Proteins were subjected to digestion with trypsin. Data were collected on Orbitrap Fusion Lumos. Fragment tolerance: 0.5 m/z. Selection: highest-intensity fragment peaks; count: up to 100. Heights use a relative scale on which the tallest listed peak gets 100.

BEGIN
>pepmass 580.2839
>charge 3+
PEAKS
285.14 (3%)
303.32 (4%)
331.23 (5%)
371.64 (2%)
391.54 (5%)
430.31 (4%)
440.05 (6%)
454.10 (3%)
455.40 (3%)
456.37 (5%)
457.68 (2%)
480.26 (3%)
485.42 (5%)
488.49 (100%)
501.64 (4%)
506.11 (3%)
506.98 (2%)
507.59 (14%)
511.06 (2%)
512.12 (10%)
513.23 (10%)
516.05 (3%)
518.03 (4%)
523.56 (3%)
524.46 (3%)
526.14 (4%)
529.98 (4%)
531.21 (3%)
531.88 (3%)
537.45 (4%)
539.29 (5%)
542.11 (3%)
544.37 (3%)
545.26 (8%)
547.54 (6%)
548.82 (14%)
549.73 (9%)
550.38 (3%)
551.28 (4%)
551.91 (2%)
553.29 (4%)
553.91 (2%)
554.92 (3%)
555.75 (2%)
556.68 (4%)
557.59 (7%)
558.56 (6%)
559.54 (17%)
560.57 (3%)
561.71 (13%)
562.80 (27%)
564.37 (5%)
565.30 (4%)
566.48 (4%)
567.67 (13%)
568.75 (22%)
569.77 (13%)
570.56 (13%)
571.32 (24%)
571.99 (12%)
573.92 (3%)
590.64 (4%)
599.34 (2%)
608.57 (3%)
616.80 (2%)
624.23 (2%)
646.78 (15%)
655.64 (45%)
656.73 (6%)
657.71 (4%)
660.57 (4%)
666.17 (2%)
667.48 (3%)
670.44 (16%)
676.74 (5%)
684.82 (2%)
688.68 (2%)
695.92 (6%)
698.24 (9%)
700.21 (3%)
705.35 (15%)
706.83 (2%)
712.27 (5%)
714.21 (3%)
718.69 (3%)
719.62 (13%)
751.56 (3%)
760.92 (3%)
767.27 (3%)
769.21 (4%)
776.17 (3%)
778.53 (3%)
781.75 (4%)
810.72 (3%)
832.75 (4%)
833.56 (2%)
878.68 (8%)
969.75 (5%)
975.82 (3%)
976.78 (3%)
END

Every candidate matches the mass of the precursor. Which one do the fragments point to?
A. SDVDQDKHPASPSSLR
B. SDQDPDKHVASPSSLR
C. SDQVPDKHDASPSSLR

Choice C, SDQVPDKHDASPSSLR.

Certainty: 0.99
Marked peaks: 512.12 = b9 2+ | 513.23 = y14 3+ | 559.54 = y5 | 560.57 = y5 M+1 | 655.64 = y12 2+ | 705.35 = y13 2+